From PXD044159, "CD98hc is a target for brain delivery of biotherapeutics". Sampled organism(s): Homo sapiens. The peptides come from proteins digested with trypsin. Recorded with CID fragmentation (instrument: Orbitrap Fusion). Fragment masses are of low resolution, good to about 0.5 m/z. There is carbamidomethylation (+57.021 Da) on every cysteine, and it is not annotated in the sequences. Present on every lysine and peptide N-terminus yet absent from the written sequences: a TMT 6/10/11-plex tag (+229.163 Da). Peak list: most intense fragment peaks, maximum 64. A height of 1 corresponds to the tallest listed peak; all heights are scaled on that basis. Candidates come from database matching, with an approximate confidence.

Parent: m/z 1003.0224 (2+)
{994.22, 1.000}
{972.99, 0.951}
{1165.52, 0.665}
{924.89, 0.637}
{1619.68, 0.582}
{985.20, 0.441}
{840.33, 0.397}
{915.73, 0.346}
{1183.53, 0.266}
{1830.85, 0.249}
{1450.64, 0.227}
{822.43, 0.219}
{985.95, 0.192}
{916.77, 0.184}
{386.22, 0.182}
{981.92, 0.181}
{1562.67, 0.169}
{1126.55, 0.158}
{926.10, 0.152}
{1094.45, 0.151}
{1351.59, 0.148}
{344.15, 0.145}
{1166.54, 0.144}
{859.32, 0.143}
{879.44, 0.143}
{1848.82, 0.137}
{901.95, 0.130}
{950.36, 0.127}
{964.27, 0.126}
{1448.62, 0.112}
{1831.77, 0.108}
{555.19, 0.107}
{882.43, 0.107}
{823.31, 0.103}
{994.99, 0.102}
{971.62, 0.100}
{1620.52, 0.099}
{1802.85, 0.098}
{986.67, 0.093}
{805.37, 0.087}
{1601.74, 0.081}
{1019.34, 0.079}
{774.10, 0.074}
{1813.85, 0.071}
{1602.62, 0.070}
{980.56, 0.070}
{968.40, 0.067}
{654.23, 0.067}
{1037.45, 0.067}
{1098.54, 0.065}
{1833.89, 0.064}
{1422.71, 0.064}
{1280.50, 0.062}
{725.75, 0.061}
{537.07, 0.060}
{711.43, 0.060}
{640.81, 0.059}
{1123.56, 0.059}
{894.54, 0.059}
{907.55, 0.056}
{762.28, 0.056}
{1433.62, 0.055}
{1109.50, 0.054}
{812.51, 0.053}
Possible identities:
  RGPNGEAGSAGPP(ox)GPP(ox)GLR (confidence 0.70)
Precursor neutral mass: 2004.030 Da
Ions assigned: 555.19 is y5, 822.43 is y8, 879.44 is y9, 1094.45 is y12, 1165.52 is y13, 1351.59 is y15, 1562.67 is y17, 1619.68 is y18, 386.22 is b1, 654.23 is b4, 711.43 is b5, 840.33 is b6, 968.40 is b8, 1126.55 is b10, 1183.53 is b11, 1280.50 is b12, 640.81 is b12++, 1450.64 is b14, 725.75 is b14++, 859.32 is b17++, 1830.85 is b18, 915.73 is b18++, 805.37 is y8-NH3, 1019.34 is y11-H2O, 1448.62 is y16-NH3, 1601.74 is y18-H2O, 894.54 is b7-NH3, 1109.50 is b10-NH3, 1433.62 is b14-NH3, 1813.85 is b18-NH3, 812.51 is a6, 1098.54 is a10, 1422.71 is a14, 1802.85 is a18, 950.36 is y10 or b8-H2O, 994.22 is prec-H2O++, 1620.52 is y18 M+1, 1831.77 is b18 M+1